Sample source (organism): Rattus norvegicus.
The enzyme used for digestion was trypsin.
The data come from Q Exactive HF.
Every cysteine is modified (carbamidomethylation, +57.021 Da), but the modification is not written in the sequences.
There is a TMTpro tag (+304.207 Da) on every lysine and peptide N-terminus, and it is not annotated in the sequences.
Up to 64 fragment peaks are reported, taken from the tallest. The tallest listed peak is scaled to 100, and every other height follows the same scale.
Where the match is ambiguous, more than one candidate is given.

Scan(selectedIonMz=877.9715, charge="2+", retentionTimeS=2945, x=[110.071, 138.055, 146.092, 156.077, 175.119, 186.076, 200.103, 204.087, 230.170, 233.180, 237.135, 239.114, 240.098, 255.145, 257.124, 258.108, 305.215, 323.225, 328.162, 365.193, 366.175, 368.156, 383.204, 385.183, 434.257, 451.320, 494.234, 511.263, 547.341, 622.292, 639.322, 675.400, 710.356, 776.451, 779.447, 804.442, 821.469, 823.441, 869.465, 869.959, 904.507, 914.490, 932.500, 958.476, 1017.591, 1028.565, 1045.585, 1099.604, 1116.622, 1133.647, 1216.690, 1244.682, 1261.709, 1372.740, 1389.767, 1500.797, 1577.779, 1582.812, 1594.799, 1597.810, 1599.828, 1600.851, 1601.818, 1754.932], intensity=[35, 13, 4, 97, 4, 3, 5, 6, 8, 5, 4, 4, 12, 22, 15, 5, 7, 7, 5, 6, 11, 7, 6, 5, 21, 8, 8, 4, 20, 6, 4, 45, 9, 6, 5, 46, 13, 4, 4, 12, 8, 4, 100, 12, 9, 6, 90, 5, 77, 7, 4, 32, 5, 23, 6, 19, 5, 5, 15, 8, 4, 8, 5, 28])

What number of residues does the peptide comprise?
It contains 12 residues.

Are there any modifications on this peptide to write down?
No modifications to list.

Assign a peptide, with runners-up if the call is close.
ELQEQLAQQQVH, probability 99%

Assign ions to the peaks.
110.07 [H immonium]; 156.08 [y1]; 200.10 [int. AQ]; 237.14 [y2-18]; 240.10 [int. QE-18]; 255.15 [y2]; 257.12 [int. QQ]; 258.11 [int. QE]; 305.22 [tag ion]; 328.16 [int. AQQ]; 365.19 [y3-18]; 366.18 [y3-17]; 383.20 [y3]; 385.18 [int. QQQ]; 434.26 [b1]; 494.23 [y4-17]; 511.26 [y4]; 547.34 [b2]; 622.29 [y5-17]; 639.32 [y5]; 675.40 [b3]; 710.36 [y6]; 776.45 [a4]; 804.44 [b4]; 823.44 [y7]; 869.47 [precursor-17^2]; 904.51 [a5]; 914.49 [b5-18]; 932.50 [b5]; 1017.59 [a6]; 1028.57 [b6-17]; 1045.59 [b6]; 1099.60 [b7-17]; 1116.62 [b7]; 1216.69 [a8]; 1244.68 [b8]; 1372.74 [b9]; 1500.80 [b10]; 1754.93 [precursor]

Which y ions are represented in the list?
y1, y2, y3, y4, y5, y6 and y7.

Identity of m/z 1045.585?
The peak at m/z 1045.585 is assigned to b6, which represents the first 6 residues (ELQEQL), charge 1+.

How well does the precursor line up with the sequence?
Using the theoretical m/z of 877.9715, one obtains an error of +0.1 ppm.

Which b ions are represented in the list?
b1, b2, b3, b4, b5, b6, b7, b8, b9 and b10.